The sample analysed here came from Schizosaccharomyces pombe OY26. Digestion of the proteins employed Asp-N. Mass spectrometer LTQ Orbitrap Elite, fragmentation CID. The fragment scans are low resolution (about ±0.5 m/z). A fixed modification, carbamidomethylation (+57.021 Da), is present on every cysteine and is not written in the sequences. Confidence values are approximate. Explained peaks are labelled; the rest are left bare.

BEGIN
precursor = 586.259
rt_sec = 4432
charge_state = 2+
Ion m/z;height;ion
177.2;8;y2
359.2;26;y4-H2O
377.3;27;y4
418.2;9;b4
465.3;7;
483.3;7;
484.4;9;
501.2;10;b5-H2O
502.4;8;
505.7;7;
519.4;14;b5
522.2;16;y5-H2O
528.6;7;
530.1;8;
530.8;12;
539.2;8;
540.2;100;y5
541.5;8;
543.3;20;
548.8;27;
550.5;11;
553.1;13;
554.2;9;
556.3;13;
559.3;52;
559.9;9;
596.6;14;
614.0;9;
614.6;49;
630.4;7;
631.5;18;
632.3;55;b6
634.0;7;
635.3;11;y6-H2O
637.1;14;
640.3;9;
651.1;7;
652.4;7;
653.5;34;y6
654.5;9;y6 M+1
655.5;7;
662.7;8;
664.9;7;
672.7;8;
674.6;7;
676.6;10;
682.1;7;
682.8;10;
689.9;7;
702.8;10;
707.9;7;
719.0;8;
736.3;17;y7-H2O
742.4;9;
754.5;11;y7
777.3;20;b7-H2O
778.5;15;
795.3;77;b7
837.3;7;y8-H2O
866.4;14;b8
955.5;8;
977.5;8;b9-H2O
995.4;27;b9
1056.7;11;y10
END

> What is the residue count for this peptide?
Length: 11 residues.

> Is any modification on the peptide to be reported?
Nope.

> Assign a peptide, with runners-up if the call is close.
DSNTTLYAETG (0.99)

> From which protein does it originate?
Probable pyruvate decarboxylase Pdc101 (pdc101, Q92345), residues 385 to 395.

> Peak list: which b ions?
b4, b5, b6, b7, b8 and b9.

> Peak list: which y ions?
y2, y4, y5, y6, y7 and y10.

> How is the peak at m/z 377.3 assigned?
The peak at m/z 377.3 is y4: the last 4 residues (AETG), charge 1+.